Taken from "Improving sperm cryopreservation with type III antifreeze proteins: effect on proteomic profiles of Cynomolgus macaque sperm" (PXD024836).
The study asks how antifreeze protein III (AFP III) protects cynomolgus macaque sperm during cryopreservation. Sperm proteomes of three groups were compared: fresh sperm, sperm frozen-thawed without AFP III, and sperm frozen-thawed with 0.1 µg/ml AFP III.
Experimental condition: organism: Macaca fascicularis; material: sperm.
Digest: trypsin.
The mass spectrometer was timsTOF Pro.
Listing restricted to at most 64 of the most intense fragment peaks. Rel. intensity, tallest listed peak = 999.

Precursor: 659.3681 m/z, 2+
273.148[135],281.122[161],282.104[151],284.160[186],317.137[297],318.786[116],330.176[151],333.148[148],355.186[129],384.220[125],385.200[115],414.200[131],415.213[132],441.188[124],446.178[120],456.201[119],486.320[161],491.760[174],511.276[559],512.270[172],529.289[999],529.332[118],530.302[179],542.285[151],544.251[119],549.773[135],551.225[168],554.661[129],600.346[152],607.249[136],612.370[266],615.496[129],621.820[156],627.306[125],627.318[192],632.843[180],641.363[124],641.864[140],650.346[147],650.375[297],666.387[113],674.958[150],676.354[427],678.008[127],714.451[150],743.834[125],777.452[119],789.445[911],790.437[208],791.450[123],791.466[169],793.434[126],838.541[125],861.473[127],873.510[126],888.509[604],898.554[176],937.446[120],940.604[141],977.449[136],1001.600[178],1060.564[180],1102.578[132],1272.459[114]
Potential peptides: {"QSTLVLFPGDLK": "strong, 90%"}
Mods: none; Calculated monoisotopic mass: 1316.7340 Da; Cleavages seen: 5 of 11; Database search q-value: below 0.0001; Neutral mass: 1316.722 Da
Marked peaks: 529.29 b5; 789.45 b7; 888.51 y8; 511.28 b5-H2O; 676.35 y6; 317.14 b3; 650.38 precursor-H2O++; 1001.60 y9; 512.27 b5-NH3; 330.18 y6-NH3++; 415.21 y4-NH3